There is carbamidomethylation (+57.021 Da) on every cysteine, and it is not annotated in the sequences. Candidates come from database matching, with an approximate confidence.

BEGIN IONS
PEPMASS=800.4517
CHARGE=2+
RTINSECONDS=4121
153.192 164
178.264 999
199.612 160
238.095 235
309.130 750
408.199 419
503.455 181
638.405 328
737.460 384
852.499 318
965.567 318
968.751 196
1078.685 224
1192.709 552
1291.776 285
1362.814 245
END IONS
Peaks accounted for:
638.405 → y6
737.460 → y7
852.499 → y8
965.567 → y9
1192.709 → y11
1291.776 → y12
1362.814 → y13
238.095 → b2
309.130 → b3
408.199 → b4
Interpretation: [Carbamyl]-GHAVNLLDVPVPVAR (confidence 0.90)
PTMs: carbamylation on the N-terminus | Chemical formula: C71H118N22O20 | Explained intensity: 67% | Backbone bonds with an ion: 7 of 14 | Precursor neutral mass: 1598.889 Da | Residues the ladder does not order: G1-H2, N5-L6, P10-R15

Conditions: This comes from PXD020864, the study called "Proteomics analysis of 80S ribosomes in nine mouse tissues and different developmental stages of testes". Species sampled: Mus musculus. Recorded for this sample: material: brain; time: adult; extract: 80S ribosome (monosome) proteins. Proteins were subjected to digestion with trypsin. Run on Orbitrap Fusion Lumos, fragmented with HCD.